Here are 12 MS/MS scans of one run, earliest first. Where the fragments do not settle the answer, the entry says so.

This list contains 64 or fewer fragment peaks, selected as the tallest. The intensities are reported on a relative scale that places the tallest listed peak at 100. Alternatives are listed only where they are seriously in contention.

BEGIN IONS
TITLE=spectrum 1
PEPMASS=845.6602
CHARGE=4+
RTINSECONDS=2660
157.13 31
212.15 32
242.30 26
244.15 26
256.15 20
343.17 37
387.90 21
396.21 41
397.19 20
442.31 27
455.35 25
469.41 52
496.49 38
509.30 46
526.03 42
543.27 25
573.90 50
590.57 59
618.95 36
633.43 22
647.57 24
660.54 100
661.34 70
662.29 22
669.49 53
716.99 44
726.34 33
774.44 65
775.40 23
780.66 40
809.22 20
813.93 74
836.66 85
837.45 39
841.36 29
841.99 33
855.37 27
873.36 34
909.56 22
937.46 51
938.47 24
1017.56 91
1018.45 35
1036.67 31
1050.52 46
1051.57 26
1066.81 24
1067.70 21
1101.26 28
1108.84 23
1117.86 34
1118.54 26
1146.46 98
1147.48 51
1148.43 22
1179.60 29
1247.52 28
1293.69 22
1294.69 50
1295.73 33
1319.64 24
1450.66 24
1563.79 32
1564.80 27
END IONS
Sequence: ALSDHHIYLEGTLLKPNMVTPGHAC[Glutathione]TQK, probability 80%
Fragment annotation: 157.13 a2; 244.15 a3; 387.90 b7++; 469.41 b8++; 526.03 b9++; 573.90 y8++; 590.57 b10++; 618.95 b11++; 669.49 b12++; 726.34 b13++; 774.44 b7; 775.40 b7 13C; 841.36 parent-H2O++++; 855.37 y5; 937.46 b8; 938.47 b8 13C; 1017.56 b18++; 1050.52 b9; 1051.57 b9 13C; 1101.26 y18++; 1108.84 b20-H2O++; 1117.86 b20++; 1146.46 y8; 1147.48 y8 13C; 1179.60 b10; 1247.52 y9; 1319.64 b12-H2O; 1450.66 b13; 1563.79 b14; 1564.80 b14 13C

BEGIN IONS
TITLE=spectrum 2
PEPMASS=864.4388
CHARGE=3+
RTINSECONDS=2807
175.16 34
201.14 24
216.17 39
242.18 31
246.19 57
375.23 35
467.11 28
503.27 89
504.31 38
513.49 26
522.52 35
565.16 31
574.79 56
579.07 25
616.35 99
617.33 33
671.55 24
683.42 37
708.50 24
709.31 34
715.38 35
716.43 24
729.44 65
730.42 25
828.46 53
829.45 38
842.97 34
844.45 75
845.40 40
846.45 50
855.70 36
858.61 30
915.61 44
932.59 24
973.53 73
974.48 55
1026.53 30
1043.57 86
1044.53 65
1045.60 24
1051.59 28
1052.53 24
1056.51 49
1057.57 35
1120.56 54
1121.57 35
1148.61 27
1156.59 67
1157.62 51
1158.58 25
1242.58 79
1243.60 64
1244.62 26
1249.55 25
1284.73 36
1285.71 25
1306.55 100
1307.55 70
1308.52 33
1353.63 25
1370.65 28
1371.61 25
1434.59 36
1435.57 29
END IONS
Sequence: KKLETDISQIQGEM[Oxidation]EDIIQEAR as its M+1 isotope, probability 85%
Explained intensity: 59%
Protein: Myosin-1 (MYH1, P12882)
Protein's organism: Homo sapiens
Fragment annotation: 175.16 y1; 246.19 y2; 375.23 y3; 503.27 y4; 504.31 y4 13C; 513.49 b9-H2O++; 522.52 b9++; 579.07 b10++; 616.35 y5; 617.33 y5 13C; 671.55 b12++; 715.38 b6; 729.44 y6; 730.42 y6 13C; 828.46 b7; 844.45 y7; 845.40 y7 13C; 915.61 b8; 973.53 y8; 974.48 y8 13C; 1026.53 b9-NH3; 1043.57 b9; 1120.56 y9; 1121.57 y9 13C; 1156.59 b10; 1157.62 b10 13C; 1249.55 y10; 1284.73 b11; 1285.71 b11 13C; 1306.55 y11; 1307.55 y11 13C; 1434.59 y12; 1435.57 y12 13C

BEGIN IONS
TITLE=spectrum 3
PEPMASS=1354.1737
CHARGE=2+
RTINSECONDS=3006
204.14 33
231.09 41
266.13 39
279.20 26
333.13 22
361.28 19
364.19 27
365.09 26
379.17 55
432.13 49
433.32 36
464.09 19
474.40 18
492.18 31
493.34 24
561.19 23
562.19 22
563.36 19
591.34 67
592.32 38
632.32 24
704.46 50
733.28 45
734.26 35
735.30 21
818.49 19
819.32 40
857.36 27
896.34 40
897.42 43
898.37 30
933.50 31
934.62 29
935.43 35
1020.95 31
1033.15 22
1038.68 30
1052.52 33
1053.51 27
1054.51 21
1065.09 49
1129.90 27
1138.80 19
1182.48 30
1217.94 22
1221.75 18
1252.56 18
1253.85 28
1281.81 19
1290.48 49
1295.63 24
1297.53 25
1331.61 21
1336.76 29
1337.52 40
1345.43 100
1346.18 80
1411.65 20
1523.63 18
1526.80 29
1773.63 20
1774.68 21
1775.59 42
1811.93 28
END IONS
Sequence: KHILVIN[Deamidated]DSQFDDEGVYTAEVEGK, probability 45% or KHILVINDSQFDDEGVYTAEVEGK as its M+1 isotope, probability 25% or KHILVINDSQ[Deamidated]FDDEGVYTAEVEGK, probability 20%
Protein: Titin (TTN, Q8WZ42)
Protein's organism: Homo sapiens
Fragment annotation (top candidate): 204.14 y2; 266.13 b2; 333.13 y3; 361.28 b3-H2O; 379.17 b3; 432.13 y4; 474.40 b4-H2O; 492.18 b4; 561.19 y5; 591.34 b5; 632.32 y6; 704.46 b6; 733.28 y7; 819.32 b7; 896.34 y8; 1038.68 b18++; 1052.52 y10; 1053.51 y10 13C; 1221.75 y22++; 1252.56 b22++; 1290.48 y23++; 1345.43 parent-H2O++; 1411.65 b12 or y13; 1526.80 b13; 1773.63 y16; 1774.68 y16 13C; 1811.93 b16

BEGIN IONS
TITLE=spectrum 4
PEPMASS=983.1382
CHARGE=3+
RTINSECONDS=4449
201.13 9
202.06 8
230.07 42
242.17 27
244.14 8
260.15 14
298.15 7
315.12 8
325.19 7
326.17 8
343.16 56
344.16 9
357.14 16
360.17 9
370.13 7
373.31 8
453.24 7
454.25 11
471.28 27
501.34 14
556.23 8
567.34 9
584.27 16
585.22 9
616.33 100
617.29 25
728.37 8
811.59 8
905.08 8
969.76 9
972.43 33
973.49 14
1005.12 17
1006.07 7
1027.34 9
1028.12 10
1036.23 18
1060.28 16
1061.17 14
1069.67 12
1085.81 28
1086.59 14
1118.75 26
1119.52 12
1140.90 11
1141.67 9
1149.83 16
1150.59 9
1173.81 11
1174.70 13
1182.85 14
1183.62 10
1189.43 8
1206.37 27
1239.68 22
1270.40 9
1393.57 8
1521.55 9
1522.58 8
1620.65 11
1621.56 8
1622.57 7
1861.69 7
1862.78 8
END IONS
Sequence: NDLQLQVQAEADALADAEERC[Trioxidation]DQLIK, probability 75%
Fragment annotation: 230.07 b2; 242.17 y2-H2O; 260.15 y2; 315.12 a3; 325.19 b3-H2O; 326.17 b3-NH3; 343.16 b3; 373.31 y3; 453.24 b4-H2O; 454.25 b4-NH3; 471.28 b4; 501.34 y4; 567.34 b5-NH3; 584.27 b5; 616.33 y5; 617.29 y5 13C; 905.08 y16++; 969.76 y17++; 1005.12 y18++; 1118.75 y20++; 1182.85 y21++

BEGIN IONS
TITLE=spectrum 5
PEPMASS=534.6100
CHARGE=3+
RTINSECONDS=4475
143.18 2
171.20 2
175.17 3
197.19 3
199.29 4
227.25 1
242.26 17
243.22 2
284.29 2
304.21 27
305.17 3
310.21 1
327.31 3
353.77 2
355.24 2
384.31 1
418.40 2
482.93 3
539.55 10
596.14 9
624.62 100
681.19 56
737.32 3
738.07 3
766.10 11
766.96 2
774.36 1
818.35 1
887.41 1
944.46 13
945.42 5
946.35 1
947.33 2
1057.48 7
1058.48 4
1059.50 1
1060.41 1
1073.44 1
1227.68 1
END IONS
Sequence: unassigned

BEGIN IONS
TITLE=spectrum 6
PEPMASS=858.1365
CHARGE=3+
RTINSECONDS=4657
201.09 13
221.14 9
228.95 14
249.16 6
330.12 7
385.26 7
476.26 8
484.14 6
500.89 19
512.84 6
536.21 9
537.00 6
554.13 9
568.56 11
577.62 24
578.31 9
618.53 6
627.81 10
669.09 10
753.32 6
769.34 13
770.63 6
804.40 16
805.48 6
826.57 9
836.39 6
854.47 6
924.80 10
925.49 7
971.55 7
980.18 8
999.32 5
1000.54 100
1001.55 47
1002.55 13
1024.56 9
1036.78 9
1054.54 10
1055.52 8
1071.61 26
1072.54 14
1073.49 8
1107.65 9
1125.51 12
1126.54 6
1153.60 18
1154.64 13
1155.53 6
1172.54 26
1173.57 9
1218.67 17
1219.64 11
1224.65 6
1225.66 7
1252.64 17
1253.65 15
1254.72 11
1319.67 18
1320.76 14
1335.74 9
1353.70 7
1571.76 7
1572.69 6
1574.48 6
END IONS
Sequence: VETGILRPGMVVTFAPVN[Deamidated]ITTEVK, probability 50% or VETGILRPGMVVTFAPVNITTEVK as its M+1 isotope, probability 25%
Fragment annotation (top candidate): 201.09 a2; 228.95 b2; 330.12 b3; 385.26 b7++; 476.26 y4; 577.62 b11++; 769.34 b7; 971.55 y18-H2O++; 1001.55 y9; 1002.55 y9 13C; 1054.54 b10; 1072.54 y10; 1073.49 y10 13C; 1153.60 b11; 1154.64 b11 13C; 1172.54 y22++; 1219.64 y11; 1252.64 b12; 1253.65 b12 13C; 1335.74 b13-H2O; 1353.70 b13; 1571.76 b15; 1572.69 b15 13C

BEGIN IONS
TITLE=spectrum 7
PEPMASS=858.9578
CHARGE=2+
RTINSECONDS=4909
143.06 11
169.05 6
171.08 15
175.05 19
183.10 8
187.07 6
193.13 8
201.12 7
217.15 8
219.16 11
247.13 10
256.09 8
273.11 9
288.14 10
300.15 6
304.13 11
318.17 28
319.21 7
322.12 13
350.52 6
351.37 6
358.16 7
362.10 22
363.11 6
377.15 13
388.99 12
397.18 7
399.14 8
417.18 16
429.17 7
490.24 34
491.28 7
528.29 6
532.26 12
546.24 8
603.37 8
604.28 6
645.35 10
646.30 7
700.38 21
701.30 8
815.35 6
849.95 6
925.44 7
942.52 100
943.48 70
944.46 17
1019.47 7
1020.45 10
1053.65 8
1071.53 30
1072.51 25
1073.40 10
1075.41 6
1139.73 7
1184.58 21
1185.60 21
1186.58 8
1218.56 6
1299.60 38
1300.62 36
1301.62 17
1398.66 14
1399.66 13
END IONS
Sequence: unassigned

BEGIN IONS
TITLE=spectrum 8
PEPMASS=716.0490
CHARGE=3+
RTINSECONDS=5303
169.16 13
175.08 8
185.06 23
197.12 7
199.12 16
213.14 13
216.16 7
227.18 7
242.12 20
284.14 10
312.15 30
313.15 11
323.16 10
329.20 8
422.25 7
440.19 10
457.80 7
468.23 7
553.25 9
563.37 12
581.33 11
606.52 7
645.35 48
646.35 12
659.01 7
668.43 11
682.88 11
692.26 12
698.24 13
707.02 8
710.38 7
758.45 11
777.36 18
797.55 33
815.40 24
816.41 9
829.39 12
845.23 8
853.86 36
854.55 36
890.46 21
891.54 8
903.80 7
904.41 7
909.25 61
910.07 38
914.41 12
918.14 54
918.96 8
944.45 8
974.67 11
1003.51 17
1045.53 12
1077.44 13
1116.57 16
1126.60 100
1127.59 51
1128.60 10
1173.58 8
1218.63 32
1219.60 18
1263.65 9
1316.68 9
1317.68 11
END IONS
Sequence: [Formyl]-VAIQLNDTHPSLAIPELMR, probability 75%
Fragment annotation: 175.08 y1; 199.12 b2; 284.14 a3; 312.15 b3; 323.16 y5++; 440.19 b4; 553.25 b5; 645.35 y5; 646.35 y5 13C; 682.88 y12++; 710.38 parent-H2O+++; 758.45 y6; 797.55 y14++; 829.39 y7; 853.86 y15++; 918.14 y16++; 974.67 y17++; 1126.60 y10; 1127.59 y10 13C; 1263.65 y11; 1317.68 b12

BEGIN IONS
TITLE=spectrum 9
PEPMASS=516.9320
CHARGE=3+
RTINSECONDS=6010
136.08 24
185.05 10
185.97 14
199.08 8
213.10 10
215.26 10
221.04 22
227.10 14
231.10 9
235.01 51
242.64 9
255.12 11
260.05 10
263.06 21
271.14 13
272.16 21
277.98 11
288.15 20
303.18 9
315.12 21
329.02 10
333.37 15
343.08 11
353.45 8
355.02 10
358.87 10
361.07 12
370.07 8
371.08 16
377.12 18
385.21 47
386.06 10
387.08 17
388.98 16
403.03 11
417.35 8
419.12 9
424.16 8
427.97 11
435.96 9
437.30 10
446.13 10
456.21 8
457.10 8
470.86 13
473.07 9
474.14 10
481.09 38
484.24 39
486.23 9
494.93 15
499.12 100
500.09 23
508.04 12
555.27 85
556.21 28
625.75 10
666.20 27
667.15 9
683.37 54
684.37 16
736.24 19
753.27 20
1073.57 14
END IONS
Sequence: DFNVGGYIQAVLD[Dehydrated]R, probability 90%
Explained intensity: 40%
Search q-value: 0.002
Fragment annotation: 136.08 imm. Y; 235.01 a2; 242.64 y4++; 255.12 y2-NH3; 263.06 b2; 272.16 y2; 377.12 b3; 385.21 y3; 386.06 y3 13C; 484.24 y4; 555.27 y5; 556.21 y5 13C; 683.37 y6; 684.37 y6 13C; 753.27 b7; 1073.57 y10

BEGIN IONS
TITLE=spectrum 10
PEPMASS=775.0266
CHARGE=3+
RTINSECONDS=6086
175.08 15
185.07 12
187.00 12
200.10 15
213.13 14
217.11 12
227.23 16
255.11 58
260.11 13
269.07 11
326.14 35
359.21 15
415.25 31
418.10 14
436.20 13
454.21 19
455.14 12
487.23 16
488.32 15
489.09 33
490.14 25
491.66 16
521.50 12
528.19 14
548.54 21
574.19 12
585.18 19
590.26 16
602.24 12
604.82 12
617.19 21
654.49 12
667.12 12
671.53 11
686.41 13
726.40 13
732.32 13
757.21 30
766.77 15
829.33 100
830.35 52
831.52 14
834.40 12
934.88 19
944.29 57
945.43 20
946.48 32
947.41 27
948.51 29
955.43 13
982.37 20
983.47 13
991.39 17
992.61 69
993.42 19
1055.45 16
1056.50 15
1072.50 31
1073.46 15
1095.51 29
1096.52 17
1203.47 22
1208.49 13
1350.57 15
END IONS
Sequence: [Formyl]-ILAQMTGTEFMQDPDEEALR, probability 85%
Explained intensity: 43%
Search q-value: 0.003
Protein: LIM domain-binding protein 3 (LDB3, O75112)
Protein's organism: Homo sapiens
Fragment annotation: 175.08 y1; 255.11 b2; 326.14 b3; 359.21 y3; 415.25 y7++; 436.20 b4-H2O; 454.21 b4; 585.18 b5; 602.24 y10++; 617.19 y5; 686.41 b6; 732.32 y6; 829.33 y7; 830.35 y7 13C; 944.29 y8; 955.43 b9-H2O; 1055.45 y9-NH3; 1072.50 y9; 1073.46 y9 13C; 1203.47 y10; 1350.57 y11

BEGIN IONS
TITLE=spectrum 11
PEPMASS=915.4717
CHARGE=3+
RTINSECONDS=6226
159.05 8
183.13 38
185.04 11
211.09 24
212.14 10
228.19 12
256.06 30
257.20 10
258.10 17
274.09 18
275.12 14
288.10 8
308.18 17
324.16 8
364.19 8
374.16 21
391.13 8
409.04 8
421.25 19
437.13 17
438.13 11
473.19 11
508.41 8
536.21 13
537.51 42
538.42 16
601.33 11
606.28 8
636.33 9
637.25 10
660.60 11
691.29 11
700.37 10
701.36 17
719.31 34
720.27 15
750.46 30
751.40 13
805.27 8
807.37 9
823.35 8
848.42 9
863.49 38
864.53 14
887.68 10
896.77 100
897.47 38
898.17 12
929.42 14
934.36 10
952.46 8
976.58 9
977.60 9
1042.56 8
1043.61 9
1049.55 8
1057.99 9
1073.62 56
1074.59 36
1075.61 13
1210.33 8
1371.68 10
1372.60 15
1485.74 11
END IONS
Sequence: unidentified

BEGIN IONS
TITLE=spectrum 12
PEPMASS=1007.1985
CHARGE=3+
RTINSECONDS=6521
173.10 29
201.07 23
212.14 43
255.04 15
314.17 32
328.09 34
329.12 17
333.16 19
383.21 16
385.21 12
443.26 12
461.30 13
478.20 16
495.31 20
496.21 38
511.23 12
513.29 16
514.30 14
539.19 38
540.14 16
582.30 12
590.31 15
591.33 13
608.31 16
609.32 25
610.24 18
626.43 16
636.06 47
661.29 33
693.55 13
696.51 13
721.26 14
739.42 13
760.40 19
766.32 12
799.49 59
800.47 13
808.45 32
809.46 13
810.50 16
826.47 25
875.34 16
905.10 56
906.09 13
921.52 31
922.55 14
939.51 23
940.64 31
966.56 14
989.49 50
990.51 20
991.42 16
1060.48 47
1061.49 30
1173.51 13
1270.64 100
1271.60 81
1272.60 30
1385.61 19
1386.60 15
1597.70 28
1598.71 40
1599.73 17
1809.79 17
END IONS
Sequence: TVLLSIQALLSAPNPDDPLANDVAEQWK as its M+1 isotope, probability 85%
Explained intensity: 64%
Protein: Ubiquitin-conjugating enzyme E2 N (UBE2N, P61088)
Protein's organism: Homo sapiens
Fragment annotation: 173.10 a2; 201.07 b2; 314.17 b3; 333.16 y2; 443.26 y3-H2O; 461.30 y3; 495.31 y8++; 496.21 b5-H2O; 590.31 y4; 609.32 b6-H2O; 636.06 y11++; 661.29 y5; 693.55 y12++; 760.40 y6; 799.49 y14++; 808.45 b8-H2O or b16-H2O++; 826.47 b8; 875.34 y7; 905.10 y16++; 921.52 b9-H2O; 939.51 b9; 940.64 y17++; 989.49 y8; 990.51 y8 13C; 1060.48 y9; 1061.49 y9 13C; 1173.51 y10; 1270.64 y11; 1271.60 y11 13C; 1385.61 y12; 1386.60 y12 13C; 1597.70 y14

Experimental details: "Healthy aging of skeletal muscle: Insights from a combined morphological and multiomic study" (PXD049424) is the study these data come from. The sample material stems from Homo sapiens. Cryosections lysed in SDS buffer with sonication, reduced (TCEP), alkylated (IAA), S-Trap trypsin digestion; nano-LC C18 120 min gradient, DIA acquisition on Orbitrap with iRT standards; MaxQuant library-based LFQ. Digestion of the proteins employed trypsin. The spectra come from Orbitrap Fusion Lumos, and fragmentation was by HCD. Fragment m/z values are accurate only to about 0.5.